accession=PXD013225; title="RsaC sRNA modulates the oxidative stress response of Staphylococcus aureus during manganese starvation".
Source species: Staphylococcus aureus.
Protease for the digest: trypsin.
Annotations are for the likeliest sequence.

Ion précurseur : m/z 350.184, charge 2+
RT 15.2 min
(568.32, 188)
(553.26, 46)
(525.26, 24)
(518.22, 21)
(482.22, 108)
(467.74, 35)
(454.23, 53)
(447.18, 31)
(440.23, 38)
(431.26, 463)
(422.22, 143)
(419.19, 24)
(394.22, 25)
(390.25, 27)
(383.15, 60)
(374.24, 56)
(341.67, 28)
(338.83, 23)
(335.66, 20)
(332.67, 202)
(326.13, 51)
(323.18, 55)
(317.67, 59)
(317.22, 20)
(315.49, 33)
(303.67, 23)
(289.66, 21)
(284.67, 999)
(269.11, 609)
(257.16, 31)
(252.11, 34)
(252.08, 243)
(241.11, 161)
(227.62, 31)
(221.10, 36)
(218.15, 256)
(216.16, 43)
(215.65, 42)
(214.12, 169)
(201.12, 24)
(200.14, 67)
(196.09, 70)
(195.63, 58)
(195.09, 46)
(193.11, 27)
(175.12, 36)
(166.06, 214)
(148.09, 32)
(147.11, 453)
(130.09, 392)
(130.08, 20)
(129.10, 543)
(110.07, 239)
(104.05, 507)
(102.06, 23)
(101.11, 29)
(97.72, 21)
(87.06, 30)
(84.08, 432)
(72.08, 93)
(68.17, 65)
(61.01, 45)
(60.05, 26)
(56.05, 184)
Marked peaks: 72.08 = immonium V; 84.08 = immonium K-NH3; 101.11 = immonium K; 104.05 = immonium M; 110.07 = immonium H; 129.10 = y1-H2O; 130.09 = y1-NH3; 147.11 = y1; 195.09 = internal-HG; 200.14 = y2-H2O; 201.12 = y2-NH3; 214.12 = internal-GGV; 218.15 = y2; 241.11 = a2; 252.11 = internal-HGG; 269.11 = b2; 284.67 = y6 2+; 317.22 = y3; 326.13 = b3; 341.67 = parent-NH3 2+; 374.24 = y4; 383.15 = b4; 431.26 = y5; 482.22 = b5; 525.26 = a6; 553.26 = b6; 568.32 = y6
Best hit: MHGGVAK
Probability: 99%
PTMs: none; Theoretical neutral mass: 698.3534 Da; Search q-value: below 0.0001; Protein: Formate--tetrahydrofolate ligase (fhs, Q99TD2); Taxon: Staphylococcus aureus; Measured neutral mass: 698.353 Da